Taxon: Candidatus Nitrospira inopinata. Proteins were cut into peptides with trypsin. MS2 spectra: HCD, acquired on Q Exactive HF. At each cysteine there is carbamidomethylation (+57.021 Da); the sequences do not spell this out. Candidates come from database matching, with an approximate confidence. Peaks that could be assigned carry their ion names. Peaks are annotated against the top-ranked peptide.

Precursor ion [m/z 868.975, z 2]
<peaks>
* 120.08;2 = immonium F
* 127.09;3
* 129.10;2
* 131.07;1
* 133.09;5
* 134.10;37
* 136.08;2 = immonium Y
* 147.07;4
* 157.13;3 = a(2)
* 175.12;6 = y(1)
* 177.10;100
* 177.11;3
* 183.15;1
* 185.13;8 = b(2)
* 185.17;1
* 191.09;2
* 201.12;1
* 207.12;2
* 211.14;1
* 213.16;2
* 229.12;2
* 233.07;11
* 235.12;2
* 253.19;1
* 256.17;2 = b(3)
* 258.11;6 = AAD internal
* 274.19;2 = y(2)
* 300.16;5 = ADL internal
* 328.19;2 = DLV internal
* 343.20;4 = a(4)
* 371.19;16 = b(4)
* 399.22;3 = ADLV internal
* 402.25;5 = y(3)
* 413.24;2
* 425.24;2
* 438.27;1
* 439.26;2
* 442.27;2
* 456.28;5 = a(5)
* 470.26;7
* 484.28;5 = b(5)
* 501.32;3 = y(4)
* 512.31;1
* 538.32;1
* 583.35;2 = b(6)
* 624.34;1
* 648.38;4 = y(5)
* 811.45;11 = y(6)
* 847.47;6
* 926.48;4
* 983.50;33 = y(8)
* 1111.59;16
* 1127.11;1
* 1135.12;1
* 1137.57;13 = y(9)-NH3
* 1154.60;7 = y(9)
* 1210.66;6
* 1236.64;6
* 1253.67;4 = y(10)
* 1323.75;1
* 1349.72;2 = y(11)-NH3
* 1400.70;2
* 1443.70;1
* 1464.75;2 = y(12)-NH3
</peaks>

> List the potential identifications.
{"IAADLVK(+43.01)GDYFVQVR": "90%"}

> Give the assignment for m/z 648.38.
The ion observed at m/z 648.38 is y(5). It represents the last 5 residues (FVQVR), charge 1+.

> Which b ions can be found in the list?
b2, b3, b4, b5 and b6.

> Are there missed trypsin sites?
No missed sites.

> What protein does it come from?
Peptidase domain-containing protein (NITINOP_0230, A0A0S4KS49), residues 310 to 324.